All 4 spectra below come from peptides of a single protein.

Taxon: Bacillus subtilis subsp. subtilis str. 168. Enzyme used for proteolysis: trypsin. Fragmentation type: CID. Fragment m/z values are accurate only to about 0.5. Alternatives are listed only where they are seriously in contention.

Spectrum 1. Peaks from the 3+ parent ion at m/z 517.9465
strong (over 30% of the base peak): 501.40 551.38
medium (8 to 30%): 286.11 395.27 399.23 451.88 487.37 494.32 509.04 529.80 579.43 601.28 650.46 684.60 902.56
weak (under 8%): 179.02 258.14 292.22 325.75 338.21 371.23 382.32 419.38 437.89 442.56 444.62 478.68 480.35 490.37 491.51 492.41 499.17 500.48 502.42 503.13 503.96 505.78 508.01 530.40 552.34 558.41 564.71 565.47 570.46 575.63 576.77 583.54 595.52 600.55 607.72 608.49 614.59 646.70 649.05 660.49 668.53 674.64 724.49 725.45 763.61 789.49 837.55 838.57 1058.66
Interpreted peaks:
- y2 +YR, 338.21
- y3 +G, 395.27
- y4 +V, 494.32
- y5 +G, 551.38
- y6 +V, 650.46
- y6++, 325.75
- y7 +L, 763.61
- y7++, 382.32
- b4, 490.37
- b7 +GLE, 789.49
- b8 +L, 902.56
- b8++, 451.88
- b9++ +V, 501.40
- b10 +G, 1058.66
- b10++, 529.80
- b11++ +V, 579.43
- b11-H2O++, 570.46
- y5 isotope, 552.34
Best candidate: GFERGLELVGVGYR, near certain

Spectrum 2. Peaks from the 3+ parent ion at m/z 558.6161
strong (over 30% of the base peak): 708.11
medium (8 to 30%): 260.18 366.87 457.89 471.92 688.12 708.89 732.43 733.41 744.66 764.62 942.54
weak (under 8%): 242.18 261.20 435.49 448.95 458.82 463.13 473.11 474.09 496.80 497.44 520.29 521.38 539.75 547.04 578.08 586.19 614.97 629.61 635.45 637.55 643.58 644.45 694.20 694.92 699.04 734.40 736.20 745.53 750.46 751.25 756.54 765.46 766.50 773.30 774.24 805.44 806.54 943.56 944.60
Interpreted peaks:
- y2 +IK, 260.18
- y6, 732.43
- y6++, 366.87
- y7++ +H, 435.49
- y11++, 688.12
- y12++ +L, 744.66
- b7, 805.44
- b8 +H, 942.54
- b8++, 471.92
- b10++ +PD, 578.08
- b11++ +M, 643.58
- b12++ +E, 708.11
- b13++ +I, 764.62
- y6 isotope, 733.41
- b7 isotope, 806.54
- b8 isotope, 943.56
Best candidate: GELTRTFHPDMEIK, near certain

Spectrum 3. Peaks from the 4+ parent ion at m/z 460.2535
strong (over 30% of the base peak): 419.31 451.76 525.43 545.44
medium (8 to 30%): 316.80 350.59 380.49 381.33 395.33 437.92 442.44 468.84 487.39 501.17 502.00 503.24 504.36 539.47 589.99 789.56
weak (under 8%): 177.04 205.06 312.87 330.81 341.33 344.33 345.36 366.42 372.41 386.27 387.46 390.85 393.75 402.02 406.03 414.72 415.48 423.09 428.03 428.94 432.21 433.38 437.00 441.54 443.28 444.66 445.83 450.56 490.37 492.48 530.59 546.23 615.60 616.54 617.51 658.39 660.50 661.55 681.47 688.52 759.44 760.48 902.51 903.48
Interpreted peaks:
- y6, 681.47
- y8++ +GV, 419.31
- y9++ +V, 468.84
- y10++ +L, 525.43
- y10+++, 350.59
- y11++ +E, 589.99
- y15+++, 545.44
- b2 +GF, 205.06
- b4 +ER, 490.37
- b7 +GLE, 789.56
- b7++, 395.33
- b8 +L, 902.51
- b8++, 451.76
- b9++ +V, 501.17
- b8 isotope, 903.48
Best candidate: GFERGLELVGVGYRASK, near certain

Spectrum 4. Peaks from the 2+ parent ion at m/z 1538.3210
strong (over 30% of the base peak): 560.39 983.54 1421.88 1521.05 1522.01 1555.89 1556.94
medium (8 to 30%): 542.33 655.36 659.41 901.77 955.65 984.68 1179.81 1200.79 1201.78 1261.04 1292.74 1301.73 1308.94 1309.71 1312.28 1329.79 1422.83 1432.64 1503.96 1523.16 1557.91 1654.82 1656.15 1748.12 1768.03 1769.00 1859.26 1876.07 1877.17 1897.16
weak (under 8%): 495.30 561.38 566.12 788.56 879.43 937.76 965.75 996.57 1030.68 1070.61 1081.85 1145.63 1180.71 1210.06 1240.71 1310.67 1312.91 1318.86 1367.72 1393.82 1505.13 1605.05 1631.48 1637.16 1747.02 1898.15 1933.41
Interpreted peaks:
- y5, 560.39
- y6 +V, 659.41
- y7 +E, 788.56
- y8 +I, 901.77
- y9 +E, 1030.68
- y11 +GI, 1200.79
- y12 +E, 1329.79
- y14 +PE, 1555.89
- y15 +V, 1654.82
- y16 +I, 1768.03
- y17 +E, 1897.16
- y22++, 1240.71
- y24++ +VG, 1318.86
- y26++ +LN, 1432.64
- b9, 983.54
- b11 +PV, 1179.81
- b12 +E, 1308.94
- b13 +I, 1421.88
- b14 +V, 1521.05
- b16 +PE, 1747.02
- b17 +E, 1876.07
- y5-H2O, 542.33
- y12-NH3, 1312.91
- b9-H2O, 965.75
- b14-NH3, 1503.96
- a9, 955.65
- a13, 1393.82
- y5 isotope, 561.38
- b9 isotope, 984.68
- b11 isotope, 1180.71
- y11 isotope, 1201.78
- b13 isotope, 1422.83
- b14-NH3 isotope, 1505.13
- b14 isotope, 1522.01
- y14 isotope, 1556.94
- y16 isotope, 1769.00
- b17 isotope, 1877.17
- y17 isotope, 1898.15
Best candidate: LVLNVGYSHPVEIVPEEGIEIEVPSQTK, near certain

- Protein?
  Large ribosomal subunit protein uL6 (rplF, P46898).

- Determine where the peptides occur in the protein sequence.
  GELTRTFHPDMEIK (32-45), GFERGLELVGVGYR (83-96), GFERGLELVGVGYRASK (83-99), LVLNVGYSHPVEIVPEEGIEIEVPSQTK (104-131).

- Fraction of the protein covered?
  The peptides cover 59 of the 179 residues, i.e. 33%.